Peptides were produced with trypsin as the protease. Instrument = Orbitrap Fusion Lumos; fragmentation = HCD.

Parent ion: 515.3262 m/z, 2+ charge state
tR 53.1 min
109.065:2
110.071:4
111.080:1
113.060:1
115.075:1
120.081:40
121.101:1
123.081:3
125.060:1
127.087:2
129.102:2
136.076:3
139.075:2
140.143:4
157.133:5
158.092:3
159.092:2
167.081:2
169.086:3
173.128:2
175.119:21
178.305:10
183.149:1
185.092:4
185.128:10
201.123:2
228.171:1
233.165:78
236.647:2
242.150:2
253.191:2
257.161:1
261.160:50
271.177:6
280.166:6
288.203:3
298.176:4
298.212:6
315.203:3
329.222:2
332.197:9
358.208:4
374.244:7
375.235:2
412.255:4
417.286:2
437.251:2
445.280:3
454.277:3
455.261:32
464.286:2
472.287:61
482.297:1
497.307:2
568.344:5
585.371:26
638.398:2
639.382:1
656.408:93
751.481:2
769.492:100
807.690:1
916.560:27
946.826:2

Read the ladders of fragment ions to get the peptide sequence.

The precursor is at m/z 515.3262, its charge is 2+, and its neutral mass is 1028.638 Da.

y-ion ladder, read starting at the C-terminus, from H2O plus a proton (19.018):
y1 175.119: +156.101 = R
y2 288.203: +113.084 = L/I
y3 375.235: +87.032 = S
y4 472.287: +97.052 = P
y5 585.371: +113.084 = L/I
y6 656.408: +71.037 = A
y7 769.492: +113.084 = L/I
y8 916.560: +147.068 = F
Spacing between the final y ion and MH+: 113.09 = L/I

b ladder from the N-terminus, baseline proton = 1.007:
b2 261.160: +260.153 = perhaps F + L/I (order unknown)
b3 374.244: +113.084 = L/I
b4 445.280: +71.036 = A

Matched peptide: IFIALPSLR. Calculated mass: 1028.638 Da. The ladders do not distinguish L from I.

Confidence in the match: near certain
Assignments:
imm. F: 120.081
int(IA-CO): 157.133
y1-NH3: 158.092
int(PS-H2O): 167.081
int(SL-CO): 173.128
y1: 175.119
int(PS): 185.092
int(IA): 185.128
int(SL): 201.123
a2: 233.165
y4 2+: 236.647
b2: 261.160
y2-NH3: 271.177
int(LPS-H2O): 280.166
y2: 288.203
int(LPS): 298.176
int(IAL): 298.212
int(FIA): 332.197
y3-NH3: 358.208
b3: 374.244
y3: 375.235
a4: 417.286
b4: 445.280
y4-H2O: 454.277
y4-NH3: 455.261
y4: 472.287
y5-NH3: 568.344
y5: 585.371
y6-H2O: 638.398
y6-NH3: 639.382
y6: 656.408
y7-H2O: 751.481
y7: 769.492
y8: 916.560